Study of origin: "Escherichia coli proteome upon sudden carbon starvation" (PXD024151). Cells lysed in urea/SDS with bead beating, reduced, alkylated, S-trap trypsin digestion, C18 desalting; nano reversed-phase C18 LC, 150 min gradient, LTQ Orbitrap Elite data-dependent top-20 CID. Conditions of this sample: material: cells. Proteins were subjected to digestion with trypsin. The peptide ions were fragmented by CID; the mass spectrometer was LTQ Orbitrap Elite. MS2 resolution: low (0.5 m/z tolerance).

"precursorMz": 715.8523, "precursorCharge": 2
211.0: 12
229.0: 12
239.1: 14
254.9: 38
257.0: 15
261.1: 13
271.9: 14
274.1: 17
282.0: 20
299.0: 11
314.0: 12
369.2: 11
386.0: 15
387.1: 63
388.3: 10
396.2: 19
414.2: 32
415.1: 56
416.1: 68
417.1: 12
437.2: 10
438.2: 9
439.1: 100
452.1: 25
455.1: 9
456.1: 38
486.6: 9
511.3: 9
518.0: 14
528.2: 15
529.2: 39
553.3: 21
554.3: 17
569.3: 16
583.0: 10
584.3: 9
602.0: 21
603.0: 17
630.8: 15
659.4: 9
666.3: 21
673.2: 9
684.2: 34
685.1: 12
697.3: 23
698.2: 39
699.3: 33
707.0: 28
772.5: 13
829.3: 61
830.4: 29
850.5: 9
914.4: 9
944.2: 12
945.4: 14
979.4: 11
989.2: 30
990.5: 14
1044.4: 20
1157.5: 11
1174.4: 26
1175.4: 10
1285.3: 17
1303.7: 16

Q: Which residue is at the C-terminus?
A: It is glycine (G).

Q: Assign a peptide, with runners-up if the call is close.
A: KQTEDYITGRYG
Confidence: secure, 99%
Runners-up: n/a

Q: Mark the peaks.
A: 229.0 [a(2)+] | 239.1 [y(2)+ or b(2)-H2O+] | 257.0 [b(2)+] | 415.1 [y(7)++] | 452.1 [y(4)+] | 553.3 [y(5)+] | 602.0 [b(5)+] | 666.3 [y(6)+] | 707.0 [prec-H2O++] | 829.3 [y(7)+] | 830.4 [y(7)+ M+1] | 944.2 [y(8)+] | 979.4 [b(8)+] | 1157.5 [y(10)-NH3+] | 1174.4 [y(10)+]

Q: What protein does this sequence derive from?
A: Phosphate import ATP-binding protein PstB (pstB, P0AAH2), residues 246 to 257.

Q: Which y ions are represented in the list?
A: y4, y5, y6, y7, y8 and y10.

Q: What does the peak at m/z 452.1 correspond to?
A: You are looking at y(4)+ at m/z 452.1, which corresponds to the last 4 residues (GRYG), charge 1+.